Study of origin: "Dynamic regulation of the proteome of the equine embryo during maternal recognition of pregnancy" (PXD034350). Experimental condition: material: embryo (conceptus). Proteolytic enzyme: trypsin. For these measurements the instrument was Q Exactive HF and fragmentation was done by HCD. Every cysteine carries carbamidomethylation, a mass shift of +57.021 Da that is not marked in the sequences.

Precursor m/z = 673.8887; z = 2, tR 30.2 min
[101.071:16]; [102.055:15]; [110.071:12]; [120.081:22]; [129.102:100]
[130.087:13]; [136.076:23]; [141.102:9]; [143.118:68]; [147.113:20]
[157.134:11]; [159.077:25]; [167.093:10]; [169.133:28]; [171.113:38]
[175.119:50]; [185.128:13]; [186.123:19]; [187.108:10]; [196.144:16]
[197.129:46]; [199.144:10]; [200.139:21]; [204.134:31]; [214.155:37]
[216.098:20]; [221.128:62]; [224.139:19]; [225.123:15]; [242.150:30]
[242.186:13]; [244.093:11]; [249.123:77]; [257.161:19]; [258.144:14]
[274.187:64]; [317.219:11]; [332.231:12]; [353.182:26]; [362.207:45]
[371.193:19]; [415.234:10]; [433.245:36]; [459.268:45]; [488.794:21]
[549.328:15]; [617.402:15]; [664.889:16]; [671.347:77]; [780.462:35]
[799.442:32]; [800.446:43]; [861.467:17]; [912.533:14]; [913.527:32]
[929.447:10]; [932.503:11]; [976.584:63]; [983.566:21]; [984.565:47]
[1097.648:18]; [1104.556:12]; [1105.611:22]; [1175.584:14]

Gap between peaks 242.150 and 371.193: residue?
Here the gap is 129.043, a match for glutamate (E) with its residue mass of 129.043.

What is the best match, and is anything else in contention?
QLEPVYTALGKK, probability 95%

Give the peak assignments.
101.071 → a(1)
102.055 → immonium E
129.102 → y(1)-H2O
130.087 → y(1)-NH3
136.076 → immonium Y
147.113 → y(1)
214.155 → a(2)
224.139 → b(2)-H2O
225.123 → b(2)-NH3
242.150 → b(2)
332.231 → y(3)
353.182 → b(3)-H2O
371.193 → b(3)
488.794 → y(9)^2
617.402 → y(6)
664.889 → p-H2O^2
780.462 → y(7)
976.584 → y(9)

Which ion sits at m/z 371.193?
That's b(3) at m/z 371.193, in other words the first 3 residues (QLE), charge 1+.